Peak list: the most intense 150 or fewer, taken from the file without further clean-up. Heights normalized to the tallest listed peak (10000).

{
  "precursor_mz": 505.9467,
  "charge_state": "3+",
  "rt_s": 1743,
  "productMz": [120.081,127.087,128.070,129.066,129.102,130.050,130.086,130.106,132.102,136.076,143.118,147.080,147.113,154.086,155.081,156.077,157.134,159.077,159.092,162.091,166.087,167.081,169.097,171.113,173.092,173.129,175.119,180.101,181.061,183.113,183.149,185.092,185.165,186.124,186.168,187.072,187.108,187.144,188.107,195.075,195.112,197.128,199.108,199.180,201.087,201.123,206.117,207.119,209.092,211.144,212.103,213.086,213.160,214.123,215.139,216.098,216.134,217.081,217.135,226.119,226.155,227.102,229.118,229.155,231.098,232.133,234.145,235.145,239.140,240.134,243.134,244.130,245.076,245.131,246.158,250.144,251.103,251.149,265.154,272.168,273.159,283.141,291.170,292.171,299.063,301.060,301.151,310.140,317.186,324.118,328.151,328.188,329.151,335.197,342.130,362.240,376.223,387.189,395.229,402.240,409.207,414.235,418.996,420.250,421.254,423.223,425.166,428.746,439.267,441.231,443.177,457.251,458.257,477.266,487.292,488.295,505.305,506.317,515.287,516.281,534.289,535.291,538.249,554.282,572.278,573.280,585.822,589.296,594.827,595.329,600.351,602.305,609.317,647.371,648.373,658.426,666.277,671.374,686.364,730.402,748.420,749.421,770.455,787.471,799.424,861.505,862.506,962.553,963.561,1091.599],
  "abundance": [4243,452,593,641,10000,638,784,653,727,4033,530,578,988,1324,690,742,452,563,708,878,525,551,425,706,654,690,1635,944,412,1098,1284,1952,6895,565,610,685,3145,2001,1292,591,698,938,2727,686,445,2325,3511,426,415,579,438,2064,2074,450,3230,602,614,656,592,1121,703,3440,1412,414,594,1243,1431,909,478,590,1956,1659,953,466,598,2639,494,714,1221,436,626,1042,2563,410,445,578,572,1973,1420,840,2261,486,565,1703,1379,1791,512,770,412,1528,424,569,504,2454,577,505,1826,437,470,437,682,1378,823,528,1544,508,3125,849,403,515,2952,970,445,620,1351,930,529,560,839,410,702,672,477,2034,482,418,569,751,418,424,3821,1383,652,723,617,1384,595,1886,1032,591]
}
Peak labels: 147.113 y1 +K | 234.145 y2 +S | 362.240 y3 +K | 477.266 y4 +D | 239.140 y4++ | 534.289 y5 +G | 647.371 y6 +L | 748.420 y7 +T | 861.505 y8 +I | 962.553 y9 +T | 1091.599 y10 +E | 594.827 y11++ +P | 213.160 b2 +VL | 328.188 b3 +D | 554.282 b5 +PE | 129.102 y1-H2O | 130.086 y1-NH3 | 216.134 y2-H2O | 516.281 y5-H2O | 585.822 y11-H2O++ | 185.165 a2 | 301.151 internal GDK | 310.140 internal PET-H2O | 324.118 internal DPE-H2O | 328.151 internal PET | 342.130 internal DPE | 387.189 internal TLGD | 414.235 internal LGDK | 443.177 internal DPET | 130.106 y1-H2O M+1 | 186.168 a2 M+1 | 329.151 internal PET M+1 | 535.291 y5 M+1 | 595.329 y11++ M+1 | 648.373 y6 M+1 | 749.421 y7 M+1 | 862.506 y8 M+1 | 963.561 y9 M+1
Candidate: VLDPETITLGDKSK
Assignment confidence: 0.99
Modified residues: none
Formula: C66H114N16O24
Calculated mass: 1514.8192 Da
Bonds covered: 12 of 13
Neutral mass: 1514.818 Da
Order taken from the database: V1-L2

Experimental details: Recorded for this sample: organism: Alternaria alternata; material: resting conidia. The peptides come from proteins digested with trypsin. MS instrument: Q Exactive.